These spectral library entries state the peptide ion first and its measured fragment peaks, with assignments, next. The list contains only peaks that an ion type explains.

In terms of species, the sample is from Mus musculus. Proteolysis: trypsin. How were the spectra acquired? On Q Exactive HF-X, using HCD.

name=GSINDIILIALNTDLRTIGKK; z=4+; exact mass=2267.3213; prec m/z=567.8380
# m/z	RelativeIntensity	Annotation
157.133	14	internal IA-CO
185.128	11	internal IA
186.123	7	internal GK
199.180	17	internal II-CO
227.175	11	internal II
228.134	7	internal IN
230.077	8	internal ND
240.134	6	b3-H2O
298.211	7	internal LIA
332.227	8	y3
343.160	18	internal IND
408.276	7	y7++
456.246	11	internal INDI
487.211	8	b5
564.825	6	y10-NH3++
573.334	35	y10++
582.285	14	b6-H2O
583.275	8	b6-NH3
600.297	14	b6
629.875	47	y11++
656.390	8	y12-H2O++
656.881	8	y12-NH3++
665.394	100	y12++
695.370	11	b7-H2O
696.361	9	b7-NH3
713.380	18	b7
721.936	52	y13++
778.478	36	y14++
808.457	8	b8-H2O
815.550	11	y7
826.473	11	b8
835.019	13	y15++
930.576	8	y8
1031.626	7	y9
1145.661	13	y10
Reliability: 99%

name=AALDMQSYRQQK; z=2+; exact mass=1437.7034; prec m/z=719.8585
# m/z	RelativeIntensity	Annotation
129.102	100	y1-H2O
130.086	13	y1-NH3
136.076	26	imm Y
143.082	15	b2
147.113	17	y1
371.193	16	b4
534.764	18	y8++
592.277	11	y9++
648.818	17	y10++
809.423	32	y6
937.490	20	y7
1068.528	16	y8
1183.549	16	y9
Reliability: 99%